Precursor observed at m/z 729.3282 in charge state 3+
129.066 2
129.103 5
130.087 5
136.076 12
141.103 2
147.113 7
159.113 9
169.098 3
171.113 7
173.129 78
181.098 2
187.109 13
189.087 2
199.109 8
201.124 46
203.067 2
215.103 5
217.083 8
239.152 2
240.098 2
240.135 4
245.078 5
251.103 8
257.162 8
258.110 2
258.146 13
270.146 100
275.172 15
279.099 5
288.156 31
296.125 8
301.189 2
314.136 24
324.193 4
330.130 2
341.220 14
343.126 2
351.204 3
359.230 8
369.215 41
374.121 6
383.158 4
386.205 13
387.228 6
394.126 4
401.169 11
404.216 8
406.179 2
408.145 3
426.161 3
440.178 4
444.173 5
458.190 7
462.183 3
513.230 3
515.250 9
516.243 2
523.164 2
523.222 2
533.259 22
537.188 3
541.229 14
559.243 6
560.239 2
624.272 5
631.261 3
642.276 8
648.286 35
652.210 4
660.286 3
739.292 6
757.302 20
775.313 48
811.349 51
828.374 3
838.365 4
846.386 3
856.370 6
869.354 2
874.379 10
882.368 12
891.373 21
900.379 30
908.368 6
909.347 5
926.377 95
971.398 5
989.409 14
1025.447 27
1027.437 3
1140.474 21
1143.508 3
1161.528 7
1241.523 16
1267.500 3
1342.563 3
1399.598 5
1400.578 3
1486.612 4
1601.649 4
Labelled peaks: {"y1-18": 129.103, "y1-17": 130.087, "imm. Y": 136.076, "y1": 147.113, "int(SV-28)": 159.113, "int(SV-18)": 169.098, "int(PT-28)": 171.113, "a2": 173.129, "int(PT-18)": 181.098, "int(SV)": 187.109, "int(TD-28)": 189.087, "int(PT)": 199.109, "b2": 201.124, "int(DS)": 203.067, "int(DV)": 215.103, "int(TD)": 217.083, "int(EQ-18)": 240.098, "int(DE)": 245.078, "int(DY-28)": 251.103, "y2-18": 257.162, "int(EQ)": 258.110, "y2-17": 258.146, "b3-18": 270.146, "y2": 275.172, "int(DY)": 279.099, "b3": 288.156, "int(PTD-18)": 296.125, "int(PTD)": 314.136, "int(DVD)": 330.130, "a4": 359.230, "b4-18": 369.215, "int(DEE)": 374.121, "y3-18": 386.205, "b4": 387.228, "int(DYD)": 394.126, "int(PTDS)": 401.169, "y3": 404.216, "y6^2": 406.179, "int(YDE)": 408.145, "int(PTDSG)": 458.190, "y8^2": 513.230, "y4-18": 515.250, "y4": 533.259, "int(YDEE)": 537.188, "y5-17": 631.261, "y5": 648.286, "y6": 811.349, "y16-18^2": 891.373, "y16^2": 900.379, "y7-18": 908.368, "y7-17": 909.347, "y7": 926.377, "y8": 1025.447, "y9": 1140.474, "b12": 1161.528, "y10": 1241.523, "y11": 1342.563, "y12": 1399.598, "y13": 1486.612, "y14": 1601.649}
Peptide call: SLSVPTDSGTTDVDYDEEQK
Certainty: 99%
Also possible: -
Precursor mass error: +3.7 ppm | Explained intensity: 79% | Cleavages seen: 17 of 19 | Source protein: NHS-like protein 2 (NHSL2, Q5HYW2) | Residues: 498-517

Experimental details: The sample analysed here came from Homo sapiens. For digestion, trypsin was used. Peptide fragmentation: HCD.